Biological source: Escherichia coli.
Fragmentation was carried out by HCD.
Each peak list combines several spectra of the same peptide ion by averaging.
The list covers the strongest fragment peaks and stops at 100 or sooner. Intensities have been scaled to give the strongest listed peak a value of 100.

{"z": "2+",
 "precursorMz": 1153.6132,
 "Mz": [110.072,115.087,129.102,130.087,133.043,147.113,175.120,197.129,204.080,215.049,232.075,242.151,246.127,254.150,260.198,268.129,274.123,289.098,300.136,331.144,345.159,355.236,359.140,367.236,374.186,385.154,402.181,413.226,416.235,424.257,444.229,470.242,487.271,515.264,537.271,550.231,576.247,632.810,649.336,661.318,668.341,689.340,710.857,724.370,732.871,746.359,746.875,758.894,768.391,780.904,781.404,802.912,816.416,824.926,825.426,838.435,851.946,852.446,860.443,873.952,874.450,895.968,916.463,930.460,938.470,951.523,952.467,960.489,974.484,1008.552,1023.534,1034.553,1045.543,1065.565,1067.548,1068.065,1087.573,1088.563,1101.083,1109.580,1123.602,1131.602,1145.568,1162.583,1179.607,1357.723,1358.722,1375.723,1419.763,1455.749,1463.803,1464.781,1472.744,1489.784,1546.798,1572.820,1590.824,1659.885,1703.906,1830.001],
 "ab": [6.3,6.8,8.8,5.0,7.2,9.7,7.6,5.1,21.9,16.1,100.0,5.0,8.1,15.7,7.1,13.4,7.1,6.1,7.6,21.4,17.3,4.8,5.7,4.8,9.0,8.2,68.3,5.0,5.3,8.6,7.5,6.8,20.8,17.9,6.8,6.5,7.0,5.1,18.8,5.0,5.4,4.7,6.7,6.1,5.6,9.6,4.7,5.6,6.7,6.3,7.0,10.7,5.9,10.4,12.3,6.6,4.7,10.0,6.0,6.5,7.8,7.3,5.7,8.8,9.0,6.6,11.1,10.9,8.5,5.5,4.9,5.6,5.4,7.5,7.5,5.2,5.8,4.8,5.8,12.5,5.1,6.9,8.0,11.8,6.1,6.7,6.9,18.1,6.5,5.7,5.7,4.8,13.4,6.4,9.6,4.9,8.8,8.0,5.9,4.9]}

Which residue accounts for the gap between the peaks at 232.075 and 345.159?
Gap: 113.084 | Match: leucine or isoleucine (L/I) | Residue mass: 113.084

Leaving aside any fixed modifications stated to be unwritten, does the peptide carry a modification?
Yes (carbamidomethylation on C2 and a potassium ion in place of a proton on E19).

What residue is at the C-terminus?
K, lysine.

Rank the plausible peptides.
AC(cam)IGIITNPVNTTVAIAAEVLK + a potassium ion in place of a proton (+37.956 Da) (site open)
Estimated probability: 99%

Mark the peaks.
- 129.102: y1-H2O+
- 130.087: y1-NH3+
- 133.043: imm. C(cam)
- 147.113: y1+
- 204.080: a2+
- 232.075: b2+
- 260.198: y2+
- 331.144: int. C(cam)IG
- 345.159: b3+
- 355.236: int. VAIA
- 374.186: a4+
- 402.181: b4+
- 444.229: int. C(cam)IGI
- 487.271: a5+
- 515.264: b5+
- 668.341: y6+
- 780.904: y15-NH3++
- 781.404: y15-NH3++ iso1
- 825.426: b8-H2O+
- 852.446: y8+
- 951.523: y9+
- 1034.553: y10-H2O+
- 1109.580: y21-NH3++
- 1463.803: y14+

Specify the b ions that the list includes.
b2, b3, b4 and b5.

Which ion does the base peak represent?
The ion observed at m/z 232.075 is b2+. It represents the first 2 residues (AC), charge 1+.